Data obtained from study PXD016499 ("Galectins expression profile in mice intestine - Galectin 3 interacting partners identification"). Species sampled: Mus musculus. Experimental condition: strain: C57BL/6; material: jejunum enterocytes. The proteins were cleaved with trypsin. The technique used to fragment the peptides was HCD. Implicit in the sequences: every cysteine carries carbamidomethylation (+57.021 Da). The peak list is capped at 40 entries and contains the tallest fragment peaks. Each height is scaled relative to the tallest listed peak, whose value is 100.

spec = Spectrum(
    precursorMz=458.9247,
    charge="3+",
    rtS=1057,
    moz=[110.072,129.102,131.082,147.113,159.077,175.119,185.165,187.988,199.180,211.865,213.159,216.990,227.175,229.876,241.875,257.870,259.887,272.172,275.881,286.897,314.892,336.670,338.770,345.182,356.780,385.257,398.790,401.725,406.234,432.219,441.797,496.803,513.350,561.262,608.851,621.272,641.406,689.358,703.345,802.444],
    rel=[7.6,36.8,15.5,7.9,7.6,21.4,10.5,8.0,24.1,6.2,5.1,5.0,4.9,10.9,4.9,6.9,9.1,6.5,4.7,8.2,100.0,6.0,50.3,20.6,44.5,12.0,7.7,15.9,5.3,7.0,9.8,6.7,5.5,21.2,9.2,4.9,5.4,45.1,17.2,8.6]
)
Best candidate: SASHTHIQKPLR
Probability: 0.99
Other candidates: n/a
Molecular formula: C59H99N21O17; Precursor mass error: -0.4 ppm; Matched intensity: 16%; Protein match: Unconventional myosin-VIIb (Myo7b, Q99MZ6); Stretches of unproven order: S1-A2, S3-H4, T5-H6, P10-L11
Labelled peaks: 110.07 [immonium H], 131.08 [a2], 159.08 [b2], 175.12 [y1], 385.26 [y3], 406.23 [y10³⁺], 496.80 [y8²⁺], 513.35 [y4], 608.85 [y10²⁺], 621.27 [b6], 641.41 [y5]